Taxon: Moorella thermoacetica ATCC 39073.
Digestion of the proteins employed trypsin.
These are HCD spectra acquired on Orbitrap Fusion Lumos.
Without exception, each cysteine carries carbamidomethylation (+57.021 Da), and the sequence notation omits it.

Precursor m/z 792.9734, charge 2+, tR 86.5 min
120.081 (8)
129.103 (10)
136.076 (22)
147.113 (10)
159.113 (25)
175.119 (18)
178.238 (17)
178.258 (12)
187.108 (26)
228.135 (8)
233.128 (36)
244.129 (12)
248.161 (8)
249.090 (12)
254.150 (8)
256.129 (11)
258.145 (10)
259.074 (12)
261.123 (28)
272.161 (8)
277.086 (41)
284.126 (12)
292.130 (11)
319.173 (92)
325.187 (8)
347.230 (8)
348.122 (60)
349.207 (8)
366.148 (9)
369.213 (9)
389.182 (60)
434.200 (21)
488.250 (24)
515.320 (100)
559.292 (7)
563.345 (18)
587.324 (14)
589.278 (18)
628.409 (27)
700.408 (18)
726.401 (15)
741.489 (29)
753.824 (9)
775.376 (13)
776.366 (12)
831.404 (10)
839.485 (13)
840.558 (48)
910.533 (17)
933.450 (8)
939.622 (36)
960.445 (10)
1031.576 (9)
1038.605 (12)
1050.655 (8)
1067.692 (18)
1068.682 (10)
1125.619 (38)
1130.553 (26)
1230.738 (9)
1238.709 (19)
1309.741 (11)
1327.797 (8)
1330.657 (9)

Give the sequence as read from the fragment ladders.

The neutral mass of the precursor (m/z 792.9734, 2+) is 1583.932 Da.

y series, C-terminal residue first, counted from water plus a proton (19.018):
y1 147.113: +128.095 = K
y3 347.230: +200.117 = a gap (could be L/I + S, or T + V, in either order)
y5 515.320: +168.090 = a gap (could be A + P, in either order)
y6 628.409: +113.089 = L/I
y7 741.489: +113.080 = L/I
y8 840.558: +99.069 = V
y9 939.622: +99.064 = V
y10 1067.692: +128.070 = Q
y11 1230.738: +163.046 = Y
y12 1327.797: +97.059 = P
Delta mass, final y ion to intact peptide (MH+): 257.14 = a gap (could be E + K, or R + T, in either order)

b ladder as read from the N-terminus, with a proton (1.007) as the base:
b2 187.108: +186.101 = a gap (could be S + V, in either order)
b3 258.145: +71.037 = A
b 1238.709: +980.564 = an unresolved gap
The whole peptide (MH+ - H2O) lies 328.22 above the last b ion, matching an unresolved gap

Together the steps give {186.101}APYQVVLL{168.090}{200.117}K, with each open stretch written as its mass. L is written for L/I.

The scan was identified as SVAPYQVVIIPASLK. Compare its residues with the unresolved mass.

The gap of 186.101 is SV, calculated 186.100.
The gap of 168.090 is PA, calculated 168.090.
The gap of 200.117 is SL, calculated 200.116.
The whole peptide comes to 1583.929 Da, against 1583.932 measured.

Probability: 0.99
Explained peaks:
515.32,y5
389.18,int. PYQ
840.56,y8
939.62,y9
741.49,y7
628.41,y6
187.11,b2
159.11,a2
488.25,int. PYQV
136.08,imm(Y)
1238.71,b12
1067.69,y10
700.41,int. PYQVVI
587.32,int. PYQVV
256.13,int. PAS
258.15,b3
129.10,y1-H2O
147.11,y1
1230.74,y11
369.21,int. IPAS
254.15,int. ASL-H2O
347.23,y3
1327.80,y12
272.16,int. ASL
1050.66,y10-NH3